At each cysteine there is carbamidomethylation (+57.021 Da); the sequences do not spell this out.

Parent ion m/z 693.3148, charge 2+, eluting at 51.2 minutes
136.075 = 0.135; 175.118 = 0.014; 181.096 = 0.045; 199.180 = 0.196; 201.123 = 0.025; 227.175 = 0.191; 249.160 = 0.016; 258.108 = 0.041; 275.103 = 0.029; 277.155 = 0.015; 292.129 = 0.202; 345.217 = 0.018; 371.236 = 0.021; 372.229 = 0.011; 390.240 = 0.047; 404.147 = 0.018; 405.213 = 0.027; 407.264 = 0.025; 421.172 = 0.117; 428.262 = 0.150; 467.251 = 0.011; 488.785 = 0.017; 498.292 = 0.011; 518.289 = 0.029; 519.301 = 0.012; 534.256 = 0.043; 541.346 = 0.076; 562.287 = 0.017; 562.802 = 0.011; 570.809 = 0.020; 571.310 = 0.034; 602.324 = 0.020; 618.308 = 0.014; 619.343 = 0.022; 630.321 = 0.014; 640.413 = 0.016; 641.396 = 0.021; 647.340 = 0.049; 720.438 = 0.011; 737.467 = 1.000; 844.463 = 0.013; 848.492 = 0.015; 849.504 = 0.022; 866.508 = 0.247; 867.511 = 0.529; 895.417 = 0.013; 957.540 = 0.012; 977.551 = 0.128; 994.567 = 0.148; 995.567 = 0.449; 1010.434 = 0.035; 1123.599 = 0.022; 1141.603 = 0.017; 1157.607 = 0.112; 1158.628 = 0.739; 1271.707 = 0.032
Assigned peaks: 136.075 Imm-Y, 1010.434 y9, 201.123 a2, 618.308 y6, 895.417 y8
Matches:
1) DIFDNYGEDGLK, 90%
Source protein: DnaJ protein homolog 1 (DnaJ-1, Q24133)

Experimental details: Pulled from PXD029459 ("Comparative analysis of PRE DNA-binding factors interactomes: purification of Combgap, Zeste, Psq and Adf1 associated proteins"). The sample originates from Drosophila melanogaster. The sample: strain: S2 cells; material: nuclear extract; extract: immunoprecipitation eluate. Digestion enzyme: trypsin. Instrument for these spectra: Orbitrap Fusion Lumos.